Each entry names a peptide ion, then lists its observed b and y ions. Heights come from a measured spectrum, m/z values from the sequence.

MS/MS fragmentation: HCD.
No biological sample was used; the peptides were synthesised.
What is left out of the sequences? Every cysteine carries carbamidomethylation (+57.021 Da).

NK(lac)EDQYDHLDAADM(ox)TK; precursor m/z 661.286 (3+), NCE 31
147.113|275 <y1>
248.160|123 <y2>
291.134|240 <y5^2+>
315.166|999 <b2>
395.196|149 <y3>
444.209|191 <b3>
483.196|74 <b7^2+>
509.237|184 <y9^2+>
510.223|527 <y4>
551.725|32 <b8^2+>
559.236|69 <b4>
566.751|255 <y10^2+>
581.260|109 <y5>
648.282|429 <y11^2+>
652.297|325 <y6>
687.294|51 <b5>
712.312|77 <y12^2+>
767.324|188 <y7>
769.825|257 <y13^2+>
794.332|148 <b13^2+>
834.346|317 <y14^2+>
850.358|79 <b6>
880.408|139 <y8>
934.404|25 <y15^2+>
965.385|57 <b7>
1017.467|148 <y9>
1132.494|70 <y10>
1295.557|9 <y11>
1330.555|13 <b10>
1401.592|8 <b11>

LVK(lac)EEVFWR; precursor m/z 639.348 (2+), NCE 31
175.119|475 <y1>
213.160|172 <b2>
304.171|26 <y4^2+>
361.198|226 <y2>
413.276|266 <b3>
433.214|2 <y6^2+>
508.267|410 <y3>
533.272|327 <y7^2+>
542.318|29 <b4>
552.292|18 <b8^2+>
582.806|79 <y8^2+>
607.335|283 <y4>
671.361|34 <b5>
736.378|626 <y5>
865.420|885 <y6>
917.498|4 <b7>
1065.536|999 <y7>
1164.605|60 <y8>

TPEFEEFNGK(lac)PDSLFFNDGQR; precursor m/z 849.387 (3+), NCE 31
175.119|556 <y1>
199.108|77 <b2>
360.199|573 <y3>
475.219|497 <b4>
475.226|497 <y4>
589.269|426 <y5>
626.280|236 <b10^2+>
733.304|38 <b6>
736.337|671 <y6>
748.362|208 <y12^2+>
880.372|67 <b7>
883.406|999 <y7>
905.912|109 <b15^2+>
994.415|200 <b8>
996.490|280 <y8>
1051.437|246 <b9>
1083.522|604 <y9>
1198.549|158 <y10>
1251.553|74 <b10>
1295.601|761 <y11>
1348.606|83 <b11>

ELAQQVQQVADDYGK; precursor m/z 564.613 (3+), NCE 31
147.113|302 <y1>
204.134|284 <y2>
243.134|385 <b2>
299.129|7 <y5^2+>
314.171|219 <b3>
367.198|271 <y3>
442.230|171 <b4>
482.225|362 <y4>
570.288|228 <b5>
597.251|332 <y5>
668.289|999 <y6>
669.357|179 <b6>
767.357|448 <y7>
797.415|51 <b7>
895.416|100 <y8>
925.474|75 <b8>

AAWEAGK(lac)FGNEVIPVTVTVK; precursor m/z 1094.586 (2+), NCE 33
143.081|16 <b2>
147.113|78 <y1>
246.181|56 <y2>
329.161|132 <b3>
347.229|228 <y3>
446.297|83 <y4>
458.203|126 <b4>
529.241|79 <b5>
547.345|202 <y5>
586.262|54 <b6>
646.413|17 <y6>
743.466|999 <y7>
786.378|110 <b7>
856.550|170 <y8>
933.446|35 <b8>
955.619|90 <y9>
990.468|8 <b9>
1084.661|57 <y10>
1104.511|53 <b10>
1198.704|44 <y11>
1233.553|19 <b11>
1255.726|186 <y12>
1332.622|15 <b12>
1402.794|149 <y13>
1602.910|29 <y14>
1659.932|55 <y15>
1730.969|21 <y16>

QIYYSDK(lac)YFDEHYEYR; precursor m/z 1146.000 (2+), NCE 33
175.119|227 <y1>
242.150|272 <b2>
338.182|750 <y2>
405.213|235 <b3>
467.225|95 <y3>
567.261|999 <b8^2+>
630.288|143 <y4>
761.336|178 <y10^2+>
767.347|263 <y5>
896.390|271 <y6>
1011.417|175 <y7>
1158.485|184 <y8>
1321.548|184 <y9>
1723.724|105 <y12>

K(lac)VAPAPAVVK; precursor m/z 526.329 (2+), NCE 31
147.113|94 <y1>
246.181|75 <y2>
300.192|496 <b2>
318.689|8 <b6^2+>
341.218|52 <y7^2+>
345.250|29 <y3>
354.208|15 <b7^2+>
371.229|304 <b3>
376.737|21 <y8^2+>
403.742|6 <b8^2+>
416.287|7 <y4>
453.276|9 <b9^2+>
468.282|14 <b4>
513.340|353 <y5>
539.319|40 <b5>
584.377|73 <y6>
636.372|1 <b6>
681.429|618 <y7>
707.409|48 <b7>
752.466|999 <y8>
806.477|16 <b8>
851.535|120 <y9>
905.545|2 <b9>

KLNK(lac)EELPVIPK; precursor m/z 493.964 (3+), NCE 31
147.113|412 <y1>
179.128|3 <y3^2+>
242.186|37 <b2>
244.166|999 <y2>
277.189|749 <y5^2+>
278.676|37 <b4^2+>
333.731|39 <y6^2+>
343.198|76 <b5^2+>
356.229|64 <b3>
357.250|319 <y3>
407.719|52 <b6^2+>
456.318|59 <y4>
464.261|57 <b7^2+>
512.787|4 <b8^2+>
553.371|789 <y5>
556.345|124 <b4>
666.455|93 <y6>
667.390|24 <b11^2+>
685.388|157 <b5>
795.497|30 <y7>
814.430|572 <b6>
927.515|102 <b7>
1123.636|35 <b9>
1124.656|14 <y9>

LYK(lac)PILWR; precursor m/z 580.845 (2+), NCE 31
175.119|90 <y1>
277.155|86 <b2>
294.187|38 <y4^2+>
342.713|35 <y5^2+>
361.198|40 <y2>
442.771|114 <y6^2+>
474.282|36 <y3>
477.271|152 <b3>
524.303|6 <y7^2+>
574.324|5 <b4>
587.366|45 <y4>
684.419|999 <y5>
687.408|5 <b5>
884.535|196 <y6>
1047.599|28 <y7>

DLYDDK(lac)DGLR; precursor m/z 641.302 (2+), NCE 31
175.119|280 <y1>
229.118|483 <b2>
288.203|51 <y2>
330.687|3 <y5^2+>
345.224|358 <y3>
388.201|31 <y6^2+>
392.182|36 <b3>
445.714|24 <y7^2+>
460.251|208 <y4>
507.209|18 <b4>
527.246|168 <y8^2+>
583.788|19 <y9^2+>
622.235|5 <b5>
660.367|282 <y5>
775.394|467 <y6>
822.352|5 <b6>
890.421|999 <y7>
1053.485|696 <y8>
1107.484|2 <b9>
1166.569|5 <y9>

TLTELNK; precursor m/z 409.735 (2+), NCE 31
147.113|203 <y1>
215.139|292 <b2>
261.156|239 <y2>
302.669|19 <y5^2+>
316.187|29 <b3>
359.211|9 <y6^2+>
374.240|218 <y3>
445.229|5 <b4>
503.282|104 <y4>
604.330|999 <y5>
717.414|84 <y6>

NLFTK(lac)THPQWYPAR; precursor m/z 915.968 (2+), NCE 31
175.119|171 <y1>
228.134|262 <b2>
246.156|4 <y2>
343.209|274 <y3>
375.203|122 <b3>
459.235|47 <y7^2+>
476.250|74 <b4>
506.267|137 <b8^2+>
506.272|137 <y4>
527.765|26 <y8^2+>
570.296|12 <b9^2+>
578.288|35 <y9^2+>
663.336|5 <b10^2+>
676.366|29 <b5>
678.346|46 <y10^2+>
692.352|53 <y5>
728.870|101 <y11^2+>
777.414|56 <b6>
793.394|59 <b12^2+>
802.404|102 <y12^2+>
820.410|60 <y6>
858.946|19 <y13^2+>
914.473|68 <b7>
917.463|999 <y7>
1011.526|2 <b8>
1054.522|259 <y8>
1139.584|27 <b9>
1155.569|196 <y9>
1325.664|22 <b10>
1355.686|76 <y10>
1456.733|95 <y11>
1488.727|27 <b11>
1603.802|38 <y12>
1656.817|2 <b13>

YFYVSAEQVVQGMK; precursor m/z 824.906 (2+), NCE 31
147.113|155 <y1>
278.153|16 <y2>
311.139|999 <b2>
335.175|130 <y3>
463.233|182 <y4>
474.202|289 <b3>
495.258|10 <y9^2+>
562.302|186 <y5>
573.271|23 <b4>
588.308|18 <y11^2+>
660.303|21 <b5>
661.370|136 <y6>
669.840|4 <y12^2+>
731.340|2 <b6>
743.374|7 <y13^2+>
789.429|86 <y7>
918.471|185 <y8>
988.441|3 <b8>
989.508|151 <y9>
1076.541|480 <y10>
1175.609|148 <y11>
1314.636|3 <b11>
1338.672|115 <y12>
1485.741|1 <y13>
1502.698|2 <b13>